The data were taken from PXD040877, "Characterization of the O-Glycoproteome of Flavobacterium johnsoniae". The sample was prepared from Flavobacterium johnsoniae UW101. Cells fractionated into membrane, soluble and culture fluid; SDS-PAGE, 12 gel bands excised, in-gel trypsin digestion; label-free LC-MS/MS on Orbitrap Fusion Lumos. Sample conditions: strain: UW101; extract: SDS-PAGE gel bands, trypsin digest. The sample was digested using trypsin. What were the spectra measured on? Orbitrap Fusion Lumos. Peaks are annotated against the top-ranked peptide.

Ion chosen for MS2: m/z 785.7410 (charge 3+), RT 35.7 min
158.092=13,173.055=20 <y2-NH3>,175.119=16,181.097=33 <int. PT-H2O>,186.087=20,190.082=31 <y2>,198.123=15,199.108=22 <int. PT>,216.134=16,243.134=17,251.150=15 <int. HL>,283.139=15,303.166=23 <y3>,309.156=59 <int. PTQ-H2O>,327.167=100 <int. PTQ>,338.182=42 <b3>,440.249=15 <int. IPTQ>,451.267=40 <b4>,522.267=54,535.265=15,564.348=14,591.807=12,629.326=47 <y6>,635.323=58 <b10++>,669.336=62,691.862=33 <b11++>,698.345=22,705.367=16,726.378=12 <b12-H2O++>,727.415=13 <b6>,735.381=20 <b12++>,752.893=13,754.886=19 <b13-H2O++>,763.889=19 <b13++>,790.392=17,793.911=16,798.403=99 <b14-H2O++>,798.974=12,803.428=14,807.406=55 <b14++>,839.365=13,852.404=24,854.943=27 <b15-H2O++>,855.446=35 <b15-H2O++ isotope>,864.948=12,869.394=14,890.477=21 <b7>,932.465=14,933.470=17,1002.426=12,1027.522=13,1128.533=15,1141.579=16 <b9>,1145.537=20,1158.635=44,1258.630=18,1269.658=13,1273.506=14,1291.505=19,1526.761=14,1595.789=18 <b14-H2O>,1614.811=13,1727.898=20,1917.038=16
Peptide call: VTHLYLYHNQLSGSIPTQIGN (0.98)
Precursor error: -0.3 ppm
Backbone bonds with an ion: 13 of 20
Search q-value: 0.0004
Protein: Two component regulator three Y domain protein (Fjoh_0602, A5FMD2)
Protein positions: 270-290
Residues the ladder does not order: V1-H3, Y5-L6, H8-N9, P16-Q18, G20-N21